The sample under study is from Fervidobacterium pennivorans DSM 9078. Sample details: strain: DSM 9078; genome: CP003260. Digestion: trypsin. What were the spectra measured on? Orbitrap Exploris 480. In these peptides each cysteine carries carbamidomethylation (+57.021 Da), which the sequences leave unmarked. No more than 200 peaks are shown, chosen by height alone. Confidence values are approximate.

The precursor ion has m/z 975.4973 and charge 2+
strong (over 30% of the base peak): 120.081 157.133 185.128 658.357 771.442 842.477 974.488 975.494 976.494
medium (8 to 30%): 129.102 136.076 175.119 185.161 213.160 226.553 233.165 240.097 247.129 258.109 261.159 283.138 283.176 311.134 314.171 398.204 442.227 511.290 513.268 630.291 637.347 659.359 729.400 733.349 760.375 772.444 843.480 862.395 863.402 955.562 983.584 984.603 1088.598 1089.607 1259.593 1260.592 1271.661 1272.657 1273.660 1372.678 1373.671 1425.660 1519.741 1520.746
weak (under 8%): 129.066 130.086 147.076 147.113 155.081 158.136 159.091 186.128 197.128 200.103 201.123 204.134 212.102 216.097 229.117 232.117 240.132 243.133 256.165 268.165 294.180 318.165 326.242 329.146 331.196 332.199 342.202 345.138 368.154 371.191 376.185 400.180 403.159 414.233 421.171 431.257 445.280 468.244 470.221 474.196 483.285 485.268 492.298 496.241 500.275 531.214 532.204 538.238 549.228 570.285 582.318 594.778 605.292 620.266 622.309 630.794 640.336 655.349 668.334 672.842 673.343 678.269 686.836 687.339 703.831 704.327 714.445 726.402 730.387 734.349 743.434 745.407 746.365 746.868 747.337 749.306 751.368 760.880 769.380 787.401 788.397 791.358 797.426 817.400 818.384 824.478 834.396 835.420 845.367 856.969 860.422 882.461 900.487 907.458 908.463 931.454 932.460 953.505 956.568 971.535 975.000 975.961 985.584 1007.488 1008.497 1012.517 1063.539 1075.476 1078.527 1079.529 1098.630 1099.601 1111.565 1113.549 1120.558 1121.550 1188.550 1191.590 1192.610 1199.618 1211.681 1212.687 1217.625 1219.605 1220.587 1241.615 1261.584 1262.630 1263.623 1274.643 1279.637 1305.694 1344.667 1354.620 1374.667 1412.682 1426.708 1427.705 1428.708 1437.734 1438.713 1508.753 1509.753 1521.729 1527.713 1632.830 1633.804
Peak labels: 247.129: y2 | 318.165: y3 | 431.257: y4 | 1088.598: y10 | 1217.625: y11 | 1437.734: y13 | 1508.753: y14 | 185.128: b2 | 314.171: b3 | 442.227: b4 | 513.268: b5 | 570.285: b6 | 733.349: b7 | 862.395: b8 | 1259.593: b12 | 630.291: b12^2+ | 1372.678: b13 | 686.836: b13^2+ | 1519.741: b14 | 760.375: b14^2+ | 1632.830: b15 | 229.117: y2-18 | 1199.618: y11-18 | 746.365: y14-17^2+ | 931.454: y17-17^2+ | 496.241: b5-17 | 845.367: b8-17 | 751.368: b14-18^2+ | 157.133: a2 | 414.233: a4 | 834.396: a8 | 975.494: prec^2+ | 283.176: internal PGK | 311.134: internal EQA-18 | 329.146: internal EQA | 332.199: internal FIA | 371.191: internal IEQ | 376.185: internal DIF | 398.204: internal PGKD | 421.171: internal AGYE | 445.280: internal IFIA | 511.290: internal PGKDI | 658.357: internal PGKDIF | 120.081: F immonium | 136.076: Y immonium | 158.136: a2 isotope | 630.794: b12^2+ isotope | 659.359: internal PGKDIF isotope | 687.339: b13^2+ isotope | 734.349: b7 isotope | 746.868: y14-17^2+ isotope | 760.880: b14^2+ isotope | 863.402: b8 isotope | 1089.607: y10 isotope | 1260.592: b12 isotope | 1373.671: b13 isotope | 1374.667: b13 2nd isotope | 1520.746: b14 isotope
Hits:
1) AIEQAGYEPGKDIFIALD [firm, 99%]
Mods: none | Chemical formula: C89H136N20O29 | Calculated mass: 1948.9782 Da | Matched intensity: 43% | Bond coverage: 12 of 17 | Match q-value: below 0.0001 | Observed mass: 1948.980 Da | Cleavage: one end was not made by the enzyme | Order not fixed by the main ion series: A1-I2, P9-D12, L17-D18